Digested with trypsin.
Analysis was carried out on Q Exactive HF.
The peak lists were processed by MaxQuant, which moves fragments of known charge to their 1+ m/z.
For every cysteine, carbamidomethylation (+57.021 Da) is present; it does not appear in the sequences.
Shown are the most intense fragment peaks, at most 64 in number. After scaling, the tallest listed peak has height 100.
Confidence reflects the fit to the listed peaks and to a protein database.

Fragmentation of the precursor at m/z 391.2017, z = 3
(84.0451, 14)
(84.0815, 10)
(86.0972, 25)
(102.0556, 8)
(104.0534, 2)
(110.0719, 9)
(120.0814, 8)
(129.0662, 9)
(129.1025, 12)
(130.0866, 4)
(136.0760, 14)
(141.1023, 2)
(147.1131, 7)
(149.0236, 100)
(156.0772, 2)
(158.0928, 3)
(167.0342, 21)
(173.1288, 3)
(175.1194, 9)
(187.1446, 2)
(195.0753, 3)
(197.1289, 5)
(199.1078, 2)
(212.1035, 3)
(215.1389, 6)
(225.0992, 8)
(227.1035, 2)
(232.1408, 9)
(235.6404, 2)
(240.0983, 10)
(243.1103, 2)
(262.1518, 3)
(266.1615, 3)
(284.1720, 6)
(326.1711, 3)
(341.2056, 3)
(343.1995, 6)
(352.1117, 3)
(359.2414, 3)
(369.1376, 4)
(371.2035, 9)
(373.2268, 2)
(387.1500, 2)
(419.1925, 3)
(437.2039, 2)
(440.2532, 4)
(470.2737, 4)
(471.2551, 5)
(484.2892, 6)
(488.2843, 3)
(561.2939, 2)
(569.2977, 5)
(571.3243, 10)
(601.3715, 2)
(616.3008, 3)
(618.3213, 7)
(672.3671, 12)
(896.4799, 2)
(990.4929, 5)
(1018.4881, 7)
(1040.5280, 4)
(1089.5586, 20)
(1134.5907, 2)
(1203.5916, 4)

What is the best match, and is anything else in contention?
EQEITSLSHK
Match probability: 0.99
Close rivals: -

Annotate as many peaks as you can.
ion	m/z
y(1) +K	147.1131
y(2) +H	284.1720
y(3) +S	371.2035
y(4) +L	484.2892
y(5) +S	571.3243
y(6) +T	672.3671
b(3) +EQE	387.1500
y(1)-H2O	129.1025
y(1)-NH3	130.0866
y(2)-H2O	266.1615
y(8)-H2O	896.4799
b(2)-H2O	240.0983
b(3)-H2O	369.1376
a(1)	102.0556
Imm-E-H2O	84.0451
Imm-K-NH3	84.0815
Imm-L/I	86.0972
Imm-H	110.0719

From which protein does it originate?
Tropomyosin (SMACR_07536, A0A8S9A0W7), residues 40 to 49.

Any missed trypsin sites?
Zero.

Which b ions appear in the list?
b3.

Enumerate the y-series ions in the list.
y1, y2, y3, y4, y5 and y6.